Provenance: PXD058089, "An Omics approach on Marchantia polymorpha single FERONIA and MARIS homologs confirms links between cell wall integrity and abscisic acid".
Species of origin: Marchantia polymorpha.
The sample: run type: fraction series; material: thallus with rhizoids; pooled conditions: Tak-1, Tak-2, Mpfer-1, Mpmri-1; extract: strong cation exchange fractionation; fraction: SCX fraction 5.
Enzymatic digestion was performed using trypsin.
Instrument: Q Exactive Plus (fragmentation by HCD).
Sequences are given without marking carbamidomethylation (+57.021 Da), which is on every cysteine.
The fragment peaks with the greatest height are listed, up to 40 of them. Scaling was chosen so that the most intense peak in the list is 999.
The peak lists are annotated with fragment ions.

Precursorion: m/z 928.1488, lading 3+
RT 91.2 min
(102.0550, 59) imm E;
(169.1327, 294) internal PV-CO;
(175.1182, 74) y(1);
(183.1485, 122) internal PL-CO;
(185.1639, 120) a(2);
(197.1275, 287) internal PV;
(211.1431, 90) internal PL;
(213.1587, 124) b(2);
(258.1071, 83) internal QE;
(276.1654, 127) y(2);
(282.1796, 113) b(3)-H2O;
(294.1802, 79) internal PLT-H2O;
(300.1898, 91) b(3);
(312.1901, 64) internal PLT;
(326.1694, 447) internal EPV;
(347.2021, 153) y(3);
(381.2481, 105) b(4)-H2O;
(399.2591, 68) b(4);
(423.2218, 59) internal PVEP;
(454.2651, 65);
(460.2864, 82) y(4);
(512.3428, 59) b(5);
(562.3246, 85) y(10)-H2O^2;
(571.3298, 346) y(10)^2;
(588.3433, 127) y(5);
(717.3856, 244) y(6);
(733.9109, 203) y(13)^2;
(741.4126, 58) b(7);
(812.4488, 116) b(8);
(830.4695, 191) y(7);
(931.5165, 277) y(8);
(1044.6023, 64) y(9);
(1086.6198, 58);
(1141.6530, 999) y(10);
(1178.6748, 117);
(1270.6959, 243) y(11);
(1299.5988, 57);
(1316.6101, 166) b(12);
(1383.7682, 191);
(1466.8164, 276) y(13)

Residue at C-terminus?
The residue is arginine (R).

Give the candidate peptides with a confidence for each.
VLSVLNDASCQEPVEPLTLEQIATR - 99%